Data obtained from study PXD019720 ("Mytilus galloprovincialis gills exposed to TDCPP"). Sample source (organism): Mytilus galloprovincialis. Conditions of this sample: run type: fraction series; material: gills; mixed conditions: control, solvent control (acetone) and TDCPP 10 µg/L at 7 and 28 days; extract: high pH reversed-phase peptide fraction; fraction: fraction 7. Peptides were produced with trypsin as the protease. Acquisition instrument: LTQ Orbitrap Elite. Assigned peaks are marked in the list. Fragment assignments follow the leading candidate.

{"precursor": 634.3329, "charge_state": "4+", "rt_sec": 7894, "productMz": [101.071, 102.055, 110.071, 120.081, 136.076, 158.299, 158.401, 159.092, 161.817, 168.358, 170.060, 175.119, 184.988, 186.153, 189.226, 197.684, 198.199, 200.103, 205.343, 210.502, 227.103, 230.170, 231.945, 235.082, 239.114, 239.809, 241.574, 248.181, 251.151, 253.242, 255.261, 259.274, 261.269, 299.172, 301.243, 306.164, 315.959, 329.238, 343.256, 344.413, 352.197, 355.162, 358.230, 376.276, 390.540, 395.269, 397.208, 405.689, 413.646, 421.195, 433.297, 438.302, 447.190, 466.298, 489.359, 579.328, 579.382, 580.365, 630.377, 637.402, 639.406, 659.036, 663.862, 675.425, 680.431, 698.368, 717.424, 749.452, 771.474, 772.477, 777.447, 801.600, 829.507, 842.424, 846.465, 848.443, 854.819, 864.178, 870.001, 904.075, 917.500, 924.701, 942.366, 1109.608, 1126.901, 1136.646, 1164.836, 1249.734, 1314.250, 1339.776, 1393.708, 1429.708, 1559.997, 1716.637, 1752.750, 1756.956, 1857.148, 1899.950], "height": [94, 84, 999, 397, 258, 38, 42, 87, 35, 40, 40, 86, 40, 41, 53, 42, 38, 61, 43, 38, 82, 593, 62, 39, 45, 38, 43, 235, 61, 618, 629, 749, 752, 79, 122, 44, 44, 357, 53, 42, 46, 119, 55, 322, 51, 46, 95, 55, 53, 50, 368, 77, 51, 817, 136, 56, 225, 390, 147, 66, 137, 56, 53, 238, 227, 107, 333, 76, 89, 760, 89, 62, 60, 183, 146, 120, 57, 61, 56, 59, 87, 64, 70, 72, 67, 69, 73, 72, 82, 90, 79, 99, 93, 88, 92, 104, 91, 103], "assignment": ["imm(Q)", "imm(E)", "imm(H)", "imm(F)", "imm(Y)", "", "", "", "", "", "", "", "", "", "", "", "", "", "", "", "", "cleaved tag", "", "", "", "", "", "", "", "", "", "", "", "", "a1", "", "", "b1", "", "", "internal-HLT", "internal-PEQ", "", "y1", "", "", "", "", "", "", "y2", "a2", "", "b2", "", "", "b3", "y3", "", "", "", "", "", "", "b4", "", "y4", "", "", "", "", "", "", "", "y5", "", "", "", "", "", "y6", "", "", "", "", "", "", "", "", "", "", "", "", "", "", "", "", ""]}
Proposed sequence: [TMT6plex]-VHLTPEQASDFYAEHFGK[TMT6plex], 0.99
Modified residues: a TMT 6/10/11-plex tag on the N-terminus and a TMT 6/10/11-plex tag on K18 | Elemental formula: C111[13C]8H174N26[15N]2O33 | Theoretical neutral mass: 2533.3007 Da | Bond coverage: 10 of 17 | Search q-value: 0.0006 | Taxon: Mytilus galloprovincialis | Neutral mass: 2533.302 Da